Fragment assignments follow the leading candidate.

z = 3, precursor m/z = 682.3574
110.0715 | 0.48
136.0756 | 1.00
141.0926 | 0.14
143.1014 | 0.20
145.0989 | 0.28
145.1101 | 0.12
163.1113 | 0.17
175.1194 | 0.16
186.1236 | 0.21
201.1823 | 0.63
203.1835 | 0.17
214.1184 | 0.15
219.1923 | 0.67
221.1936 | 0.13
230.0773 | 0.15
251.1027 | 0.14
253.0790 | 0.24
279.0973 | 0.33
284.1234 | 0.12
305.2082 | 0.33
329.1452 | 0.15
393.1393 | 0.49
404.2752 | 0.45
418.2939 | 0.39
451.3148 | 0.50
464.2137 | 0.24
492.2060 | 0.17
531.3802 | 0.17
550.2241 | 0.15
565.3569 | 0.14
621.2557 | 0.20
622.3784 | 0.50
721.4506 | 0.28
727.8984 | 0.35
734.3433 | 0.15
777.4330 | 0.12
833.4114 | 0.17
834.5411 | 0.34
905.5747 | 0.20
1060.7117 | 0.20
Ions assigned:
451.3148  y1 +K(itraq8)
565.3569  y2 +N
622.3784  y3 +G
721.4506  y4 +V
834.5411  y5 +L
905.5747  y6 +A
727.8984  y11^2
777.4330  y12^2 +V
279.0973  b2 +YD
393.1393  b3 +N
492.2060  b4 +V
251.1027  a2
464.2137  a4
186.1236  int. NV-28
214.1184  int. NV
230.0773  int. DN
284.1234  int. PDA
329.1452  int. DNV
550.2241  int. PDAEH
110.0715  imm. H
136.0756  imm. Y
Rank 1: YDNVVPDAEHALVGNK(itraq8) (firm, 99%)
Modified residues: an iTRAQ 8-plex tag on K16
Monoisotopic mass: 2044.0532 Da
Mass error: -1.4 ppm
Share of listed intensity explained: 56%
Bond coverage: 10 of 15

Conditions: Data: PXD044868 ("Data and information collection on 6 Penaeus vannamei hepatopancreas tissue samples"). In terms of species, the sample is from Penaeus vannamei. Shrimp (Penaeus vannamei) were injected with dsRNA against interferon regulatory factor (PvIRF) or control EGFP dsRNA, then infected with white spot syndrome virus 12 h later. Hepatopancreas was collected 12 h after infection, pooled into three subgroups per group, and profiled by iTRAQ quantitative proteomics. Experimental condition: material: hepatopancreas; treatment: white spot syndrome virus infection; time: 12 h post infection. Proteolysis was carried out with trypsin. The instrument was Q Exactive HF.